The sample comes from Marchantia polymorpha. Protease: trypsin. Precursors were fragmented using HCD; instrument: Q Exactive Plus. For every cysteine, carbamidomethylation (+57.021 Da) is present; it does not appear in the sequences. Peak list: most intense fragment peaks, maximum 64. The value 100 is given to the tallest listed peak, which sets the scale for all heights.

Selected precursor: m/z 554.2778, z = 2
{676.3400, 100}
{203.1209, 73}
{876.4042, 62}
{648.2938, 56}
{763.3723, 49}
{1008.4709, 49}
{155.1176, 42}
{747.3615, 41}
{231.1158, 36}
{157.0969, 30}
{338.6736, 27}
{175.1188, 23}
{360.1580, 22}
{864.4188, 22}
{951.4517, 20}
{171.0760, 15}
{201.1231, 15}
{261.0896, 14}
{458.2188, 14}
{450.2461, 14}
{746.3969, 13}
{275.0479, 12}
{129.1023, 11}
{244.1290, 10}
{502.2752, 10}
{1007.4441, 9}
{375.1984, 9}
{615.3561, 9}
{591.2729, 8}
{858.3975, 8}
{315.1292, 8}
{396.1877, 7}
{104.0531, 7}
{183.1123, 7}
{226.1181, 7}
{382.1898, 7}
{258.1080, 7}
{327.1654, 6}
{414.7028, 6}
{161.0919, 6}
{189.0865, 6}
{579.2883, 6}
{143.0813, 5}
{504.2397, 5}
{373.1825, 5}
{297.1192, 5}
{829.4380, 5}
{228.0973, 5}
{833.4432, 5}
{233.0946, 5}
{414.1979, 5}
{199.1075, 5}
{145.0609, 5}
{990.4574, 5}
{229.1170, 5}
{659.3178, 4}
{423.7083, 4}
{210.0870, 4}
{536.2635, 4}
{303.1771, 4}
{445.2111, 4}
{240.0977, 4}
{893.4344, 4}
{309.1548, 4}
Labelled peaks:
y1 +R 175.1188
y2 +Q 303.1771
y3 +F 450.2461
y4 +E 579.2883
y5 +P 676.3400
y5²⁺ 338.6736
y6 +S 763.3723
y6²⁺ 382.1898
y7 +T 864.4188
y8 +S 951.4517
y9 +G 1008.4709
b2 +VG 157.0969
b3 +S 244.1290
y5-NH3 659.3178
y6-H2O²⁺ 373.1825
y7-H2O²⁺ 423.7083
y9-H2O 990.4574
b3-H2O 226.1181
b4-H2O 327.1654
b5-H2O 414.1979
a2 129.1023
int(GS) 145.0609
int(ST-CO) 161.0919
int(ST-H2O) 171.0760
int(ST) 189.0865
Proposed peptides:
- VGSTSPEFQR [0.99]
Modified residues: none
Elemental formula: C47H74N14O17
Theoretical neutral mass: 1106.5356 Da
Precursor mass error: +4.9 ppm
Matched intensity: 44%
Backbone bonds with an ion: 9 of 9
Precursor neutral mass: 1106.541 Da
Stretches of unproven order: none
Likely co-fragmented peptide: NTM[Oxidation]MINAAAR, charge 2, m/z 554.77; its peaks: y5 502.2752, y6 615.3561, y7 746.3969, y8 893.4344